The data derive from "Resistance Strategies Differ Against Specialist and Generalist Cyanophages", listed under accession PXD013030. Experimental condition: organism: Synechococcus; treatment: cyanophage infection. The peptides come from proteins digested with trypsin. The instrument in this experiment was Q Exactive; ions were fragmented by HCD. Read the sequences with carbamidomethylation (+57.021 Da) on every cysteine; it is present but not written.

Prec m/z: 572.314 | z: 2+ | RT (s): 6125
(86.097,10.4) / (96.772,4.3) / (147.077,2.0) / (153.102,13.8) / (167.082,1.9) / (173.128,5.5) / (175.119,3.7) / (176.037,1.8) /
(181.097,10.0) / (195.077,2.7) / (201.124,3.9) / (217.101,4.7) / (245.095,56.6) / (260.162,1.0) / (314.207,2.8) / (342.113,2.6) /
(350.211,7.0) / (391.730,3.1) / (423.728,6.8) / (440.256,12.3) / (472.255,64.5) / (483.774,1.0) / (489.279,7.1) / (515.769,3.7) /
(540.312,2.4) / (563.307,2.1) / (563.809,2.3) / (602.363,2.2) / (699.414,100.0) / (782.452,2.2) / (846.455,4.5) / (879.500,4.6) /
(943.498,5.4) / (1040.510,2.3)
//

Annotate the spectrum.
175.119 is y1 +R; 489.279 is y4 +SVQ; 602.363 is y5 +I; 699.414 is y6 +P; 350.211 is y6 2+; 846.455 is y7 +M[Oxidation]; 423.728 is y7 2+; 943.498 is y8 +P; 472.255 is y8 2+; 515.769 is y9 2+ +S; 201.124 is b2 +LS; 782.452 is y7-CH4SO; 391.730 is y7-CH4SO 2+; 879.500 is y8-CH4SO; 440.256 is y8-CH4SO 2+; 483.774 is y9-CH4SO 2+; 173.128 is a2; 540.312 is precursor-CH4SO 2+; 563.307 is precursor-H2O 2+; 217.101 is internal-PM[Oxidation]-CO; 245.095 is internal-PM[Oxidation]; 86.097 is imm. L/I; 563.809 is precursor-H2O 2+ iso1

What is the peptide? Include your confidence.
LSPM[Oxidation]PISVQR
Assignment confidence: near certain
Next best: none found

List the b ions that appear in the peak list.
b2.

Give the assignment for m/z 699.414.
m/z 699.414: y6, the last 6 residues (PISVQR), charge 1+.

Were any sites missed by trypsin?
Missed cleavages: none.